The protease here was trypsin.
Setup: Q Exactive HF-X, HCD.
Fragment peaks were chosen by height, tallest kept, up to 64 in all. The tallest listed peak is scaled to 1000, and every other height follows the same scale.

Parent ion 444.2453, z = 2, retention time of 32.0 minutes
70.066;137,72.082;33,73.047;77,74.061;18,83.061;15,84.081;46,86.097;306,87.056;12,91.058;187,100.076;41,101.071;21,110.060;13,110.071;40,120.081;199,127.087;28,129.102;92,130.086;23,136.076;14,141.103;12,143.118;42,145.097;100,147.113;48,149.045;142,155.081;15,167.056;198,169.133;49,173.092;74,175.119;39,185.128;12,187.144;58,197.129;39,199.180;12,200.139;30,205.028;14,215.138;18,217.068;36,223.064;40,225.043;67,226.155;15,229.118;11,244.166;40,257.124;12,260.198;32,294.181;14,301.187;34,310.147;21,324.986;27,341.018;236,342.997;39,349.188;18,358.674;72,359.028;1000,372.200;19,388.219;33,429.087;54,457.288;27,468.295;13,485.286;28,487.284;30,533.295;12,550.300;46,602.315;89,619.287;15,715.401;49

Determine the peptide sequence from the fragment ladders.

With m/z 444.2453 and charge 2+, the precursor has a neutral mass of 886.476 Da.

The y ions, taken from the C-terminus, build up from water plus a proton (19.018):
y1 147.113: +128.095 = K
y2 244.166: +97.053 = P
y3 301.187: +57.021 = G
y4 388.219: +87.032 = S
y5 487.284: +99.065 = V
y6 602.315: +115.031 = D
y7 715.401: +113.086 = L/I
MH+ - last y ion: 172.08 = maybe A + T; order not shown

These steps get as far as [172.08 Da]LDVSGPK, leaving the gaps open. Each L may be isoleucine.

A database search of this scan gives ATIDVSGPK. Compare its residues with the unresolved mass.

AT accounts for the 172.08 gap (calc. 172.085).
Total: 886.476 Da calculated, 886.476 Da from the precursor.

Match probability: 99%
Marked peaks: imm P (70.066) | imm V (72.082) | imm T (74.061) | imm K-NH3 (84.081) | imm L/I (86.097) | y1-H2O+ (129.102) | y1-NH3+ (130.086) | a2+ (145.097) | y1+ (147.113) | b2-H2O+ (155.081) | b2+ (173.092) | y2-H2O+ (226.155) | y2+ (244.166) | y3+ (301.187) | y4+ (388.219) | y5+ (487.284) | y6+ (602.315) | y7+ (715.401)